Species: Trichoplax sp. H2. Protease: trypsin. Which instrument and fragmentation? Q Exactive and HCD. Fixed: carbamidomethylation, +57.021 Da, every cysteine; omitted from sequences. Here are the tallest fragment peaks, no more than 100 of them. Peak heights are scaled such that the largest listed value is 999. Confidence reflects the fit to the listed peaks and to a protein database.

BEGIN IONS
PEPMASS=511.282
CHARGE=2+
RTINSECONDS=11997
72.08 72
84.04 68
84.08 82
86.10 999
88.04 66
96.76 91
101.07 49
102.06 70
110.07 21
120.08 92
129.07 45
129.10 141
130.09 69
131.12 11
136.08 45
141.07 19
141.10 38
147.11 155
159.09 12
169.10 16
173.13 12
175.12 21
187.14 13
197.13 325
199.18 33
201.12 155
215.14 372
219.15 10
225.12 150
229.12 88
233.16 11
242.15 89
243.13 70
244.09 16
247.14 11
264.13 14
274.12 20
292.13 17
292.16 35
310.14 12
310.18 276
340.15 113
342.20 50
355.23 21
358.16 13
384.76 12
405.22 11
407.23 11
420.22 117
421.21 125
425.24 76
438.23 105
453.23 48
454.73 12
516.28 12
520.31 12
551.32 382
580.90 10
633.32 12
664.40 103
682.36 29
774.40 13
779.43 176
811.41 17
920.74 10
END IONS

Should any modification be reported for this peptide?
None to report.

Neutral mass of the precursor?
Neutral mass = 2 × (m/z − 1.00728) = 1020.549 Da.

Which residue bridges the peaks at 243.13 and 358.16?
The distance between the peaks is 115.03, which fits the residue mass of aspartate (D), 115.03.

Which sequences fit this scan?
* ELDLLQYK	99%

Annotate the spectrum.
84.04: immonium E-H2O, 84.08: immonium K-NH3, 86.10: immonium L/I, 88.04: immonium D, 101.07: immonium Q, 102.06: a1+, 129.10: y1-H2O+, 130.09: y1-NH3+, 136.08: immonium Y, 147.11: y1+, 201.12: int. LD-CO, 215.14: a2+, 225.12: b2-H2O+, 229.12: int. LD, 242.15: int. LQ, 243.13: b2+, 292.16: y2-H2O+, 310.18: y2+, 340.15: b3-H2O+, 342.20: int. LDL, 355.23: int. LLQ, 358.16: b3+, 420.22: y3-H2O+, 421.21: y3-NH3+, 438.23: y3+, 453.23: b4-H2O+, 551.32: y4+, 664.40: y5+, 779.43: y6+

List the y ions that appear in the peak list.
y1, y2, y3, y4, y5 and y6.

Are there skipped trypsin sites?
Count: 0.

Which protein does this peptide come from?
Methyltransferase type 11 domain-containing protein (TRIADDRAFT_57054, B3S0H9, Trichoplax adhaerens), residues 65 to 72.

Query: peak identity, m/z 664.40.
Ion y5+ is the peak at m/z 664.40: the last 5 residues (LLQYK), charge 1+.